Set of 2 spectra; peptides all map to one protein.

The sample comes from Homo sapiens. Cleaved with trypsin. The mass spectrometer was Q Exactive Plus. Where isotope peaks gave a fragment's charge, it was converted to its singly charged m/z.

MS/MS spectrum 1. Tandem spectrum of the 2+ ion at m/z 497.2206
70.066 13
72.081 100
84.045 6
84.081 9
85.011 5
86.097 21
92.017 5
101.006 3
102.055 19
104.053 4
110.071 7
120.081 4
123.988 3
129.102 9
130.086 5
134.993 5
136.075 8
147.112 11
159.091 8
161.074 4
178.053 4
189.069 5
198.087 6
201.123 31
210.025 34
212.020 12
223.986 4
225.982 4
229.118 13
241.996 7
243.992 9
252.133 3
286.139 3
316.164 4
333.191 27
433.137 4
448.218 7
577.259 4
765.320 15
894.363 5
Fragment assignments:
* 72.081 = imm V
* 84.045 = imm E-H2O
* 84.081 = imm K-NH3
* 102.055 = imm E
* 104.053 = imm M
* 129.102 = y_1-H2O
* 130.086 = y_1-NH3
* 147.112 = y_1
* 159.091 = imm W
* 161.074 = internal GM-CO
* 189.069 = internal GM
* 201.123 = a_2
* 229.118 = b_2
* 286.139 = b_3
* 316.164 = y_2-NH3
* 333.191 = y_2
* 433.137 = internal GMED
* 448.218 = y_3
* 577.259 = y_4
* 765.320 = y_6
* 894.363 = y_7
Match: VEGMEDWK, probability 99%

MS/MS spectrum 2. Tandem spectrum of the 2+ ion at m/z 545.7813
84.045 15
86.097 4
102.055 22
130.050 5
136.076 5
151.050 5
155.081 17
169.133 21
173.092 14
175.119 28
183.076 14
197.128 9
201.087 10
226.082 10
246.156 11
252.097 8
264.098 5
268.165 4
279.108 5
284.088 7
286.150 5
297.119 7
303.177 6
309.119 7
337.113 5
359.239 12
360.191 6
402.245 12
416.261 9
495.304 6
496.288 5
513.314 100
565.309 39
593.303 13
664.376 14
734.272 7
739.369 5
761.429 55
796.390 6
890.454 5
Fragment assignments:
* 84.045 = imm E-H2O
* 102.055 = a_1
* 136.076 = imm Y
* 169.133 = internal PV-CO
* 173.092 = a_2
* 175.119 = y_1
* 183.076 = b_2-H2O
* 197.128 = internal PV
* 201.087 = b_2
* 286.150 = y_2-NH3
* 303.177 = y_2
* 360.191 = internal PVY
* 402.245 = y_3
* 565.309 = y_4
* 664.376 = y_5
* 761.429 = y_6
Match: EAEPVYVQR, probability 99%

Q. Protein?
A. Zinc-alpha-2-glycoprotein (AZGP1, P25311).

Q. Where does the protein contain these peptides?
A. VEGMEDWK (77-84), EAEPVYVQR (169-177).

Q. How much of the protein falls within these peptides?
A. The protein has 298 residues and they cover 17 of them (6%).